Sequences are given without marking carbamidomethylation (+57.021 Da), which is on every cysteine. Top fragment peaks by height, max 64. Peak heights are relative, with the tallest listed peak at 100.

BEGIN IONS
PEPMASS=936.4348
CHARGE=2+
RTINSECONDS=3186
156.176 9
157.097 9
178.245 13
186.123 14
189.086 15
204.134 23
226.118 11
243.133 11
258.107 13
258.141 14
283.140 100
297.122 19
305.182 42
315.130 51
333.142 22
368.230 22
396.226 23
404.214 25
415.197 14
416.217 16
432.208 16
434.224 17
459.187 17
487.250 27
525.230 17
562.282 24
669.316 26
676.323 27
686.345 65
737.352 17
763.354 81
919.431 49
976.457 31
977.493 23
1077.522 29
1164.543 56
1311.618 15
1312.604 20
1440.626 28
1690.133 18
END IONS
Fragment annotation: 763.354 -> y7, 1164.543 -> y12, 315.130 -> b4-H2O, 919.431 -> y9, 305.182 -> y3, 976.457 -> y10, 1077.522 -> y11, 676.323 -> y6, 404.214 -> a5, 562.282 -> y5, 204.134 -> y2, 333.142 -> b4, 434.224 -> y4, 416.217 -> y4-H2O, 432.208 -> b5, 1311.618 -> y13, 189.086 -> b2, 186.123 -> y2-H2O, 258.107 -> b3-H2O, 157.097 -> int(GV)
Leading candidate: TSSGVEFSTGGVSNQETGK, 0.99
Chemical formula: C76H122N22O33
Theoretical neutral mass: 1870.8545 Da
Mass error: +0.3 ppm
Intensity explained: 54%
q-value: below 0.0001
Protein: Uncharacterized protein (g.21870, A0A1B6G7T5)
Protein positions: 34-52
Precursor neutral mass: 1870.855 Da
Order not fixed by the main ion series: T1-S2, S3-G4, G11-V12, G18-K19

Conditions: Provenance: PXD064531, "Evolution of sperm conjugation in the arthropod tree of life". The sample: organism: Cuerna striata; material: spermatostyles (pooled from several males); extract: SDS-PAGE gel slice, in-gel tryptic digest; fraction: gel slice 2. Proteins were digested with trypsin. The instrument was Orbitrap Fusion Lumos.